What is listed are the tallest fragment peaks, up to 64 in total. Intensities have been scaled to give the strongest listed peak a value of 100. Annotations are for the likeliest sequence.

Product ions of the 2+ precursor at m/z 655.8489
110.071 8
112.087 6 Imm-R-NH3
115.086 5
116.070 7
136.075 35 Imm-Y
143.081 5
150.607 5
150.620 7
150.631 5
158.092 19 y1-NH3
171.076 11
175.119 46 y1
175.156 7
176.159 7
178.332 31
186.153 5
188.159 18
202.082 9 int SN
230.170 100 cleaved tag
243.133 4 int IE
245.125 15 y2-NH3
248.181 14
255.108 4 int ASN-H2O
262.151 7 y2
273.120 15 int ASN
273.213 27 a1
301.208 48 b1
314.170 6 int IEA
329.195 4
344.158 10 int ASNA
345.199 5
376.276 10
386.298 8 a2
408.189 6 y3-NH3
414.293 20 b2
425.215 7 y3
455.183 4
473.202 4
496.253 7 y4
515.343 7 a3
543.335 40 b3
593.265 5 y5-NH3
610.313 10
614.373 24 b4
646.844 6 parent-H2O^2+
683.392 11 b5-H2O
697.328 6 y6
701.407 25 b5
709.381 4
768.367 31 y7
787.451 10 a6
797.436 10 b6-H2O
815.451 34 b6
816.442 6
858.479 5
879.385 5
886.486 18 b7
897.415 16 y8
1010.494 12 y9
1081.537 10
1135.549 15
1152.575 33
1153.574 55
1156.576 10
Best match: [TMT6plex]-AIEASNAYSR - 99%
PTMs: a TMT 6/10/11-plex tag on the N-terminus; Error: +0.3 ppm; Intensity explained: 67%; Bonds covered: 9 of 9; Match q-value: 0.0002; Species: Homo sapiens

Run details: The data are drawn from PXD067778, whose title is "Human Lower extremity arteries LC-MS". The material is from Homo sapiens. The sample: material: lower extremity artery. Protein cleavage by trypsin. Precursors were fragmented using HCD; instrument: TripleTOF 5600.